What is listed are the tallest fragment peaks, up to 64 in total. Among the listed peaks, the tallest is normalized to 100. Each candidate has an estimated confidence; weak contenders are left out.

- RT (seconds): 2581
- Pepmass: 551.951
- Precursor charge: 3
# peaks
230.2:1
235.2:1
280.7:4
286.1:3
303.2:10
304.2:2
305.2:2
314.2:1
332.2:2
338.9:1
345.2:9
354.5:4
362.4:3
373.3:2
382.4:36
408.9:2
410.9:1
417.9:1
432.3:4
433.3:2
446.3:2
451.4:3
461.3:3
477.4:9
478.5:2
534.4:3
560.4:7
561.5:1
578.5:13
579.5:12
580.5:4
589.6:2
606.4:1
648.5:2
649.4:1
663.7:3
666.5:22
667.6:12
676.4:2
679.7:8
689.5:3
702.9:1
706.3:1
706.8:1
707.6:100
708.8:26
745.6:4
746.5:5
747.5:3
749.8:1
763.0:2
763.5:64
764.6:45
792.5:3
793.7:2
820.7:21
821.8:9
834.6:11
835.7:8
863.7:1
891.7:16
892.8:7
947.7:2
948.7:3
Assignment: [TMTpro]-GDTELAPSFEQR
Assignment confidence: 99%
PTMs: a TMTpro tag on the N-terminus | Elemental formula: C65[13C]7H113N17[15N]2O25 | Theoretical neutral mass: 1652.8331 Da | Intensity explained: 73% | Bond coverage: 9 of 11 | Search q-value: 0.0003 | From protein: Capping protein, Arp2/3 and myosin-I linker protein 2 (Carmil2, Q3V3V9) | Measured neutral mass: 1652.831 Da | Residues the ladder does not order: S8-F9, Q11-R12
Identified fragments:
- y2, 303.2
- b1, 362.4
- y6-18^2, 373.3
- y6^2, 382.4
- y3, 432.3
- b2, 477.4
- b2 iso1, 478.5
- b3-18, 560.4
- b3-18 iso1, 561.5
- b3, 578.5
- y10^2, 589.6
- y5-18, 648.5
- y5, 666.5
- y5 iso1, 667.6
- b10^2, 676.4
- b4-18, 689.5
- b4, 707.6
- b4 iso1, 708.8
- y6-18, 745.6
- y6-17, 746.5
- y6-17 iso1, 747.5
- y6, 763.5
- b5, 820.7
- b5 iso1, 821.8
- y7, 834.6
- b6, 891.7
- b6 iso1, 892.8
- y8, 947.7

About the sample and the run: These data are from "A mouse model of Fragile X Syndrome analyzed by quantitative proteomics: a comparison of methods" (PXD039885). Species of origin: Mus musculus. Experimental condition: material: cerebellum; tmt mix: wild type and Fmr1 knockout. The peptides result from digestion with trypsin. These are HCD spectra acquired on Orbitrap Eclipse. Fragment m/z values are accurate only to about 0.5.